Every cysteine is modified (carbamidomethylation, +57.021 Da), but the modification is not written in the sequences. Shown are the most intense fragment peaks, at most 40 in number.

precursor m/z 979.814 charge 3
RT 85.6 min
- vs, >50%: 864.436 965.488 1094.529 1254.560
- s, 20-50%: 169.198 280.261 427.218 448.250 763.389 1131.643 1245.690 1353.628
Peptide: PLTDVTVTEGEDLTLVCETTTVDSSVR 90%
Cleavages seen: 8 of 26; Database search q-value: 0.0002; From protein: Obscurin (Obscn, A2AAJ9); Residues: 3533-3559
Labelled peaks: b4 427.218; y4 448.250; y7 763.389; y8 864.436; y9 965.488; y10 1094.529; y11 1254.560; y12 1353.628

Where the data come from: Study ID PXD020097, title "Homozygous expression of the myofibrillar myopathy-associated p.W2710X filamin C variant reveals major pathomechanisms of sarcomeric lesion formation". The sample was sourced from Mus musculus. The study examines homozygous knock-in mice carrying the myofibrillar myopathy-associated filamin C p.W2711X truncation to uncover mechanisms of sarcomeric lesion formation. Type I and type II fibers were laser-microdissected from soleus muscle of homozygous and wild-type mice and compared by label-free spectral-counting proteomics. Laser microdissection of type I and II soleus fiber sarcoplasm; formic acid lysis, reduction/alkylation, tryptic digestion; ~200 ng peptides on UltiMate 3000 nano LC coupled to Q Exactive, label-free DDA; Mascot search, spectral counting. Conditions of this sample: material: soleus muscle fiber sarcoplasm, laser-microdissected; extract: tryptic digest. Peptides were produced with trypsin as the protease. Acquired on Q Exactive.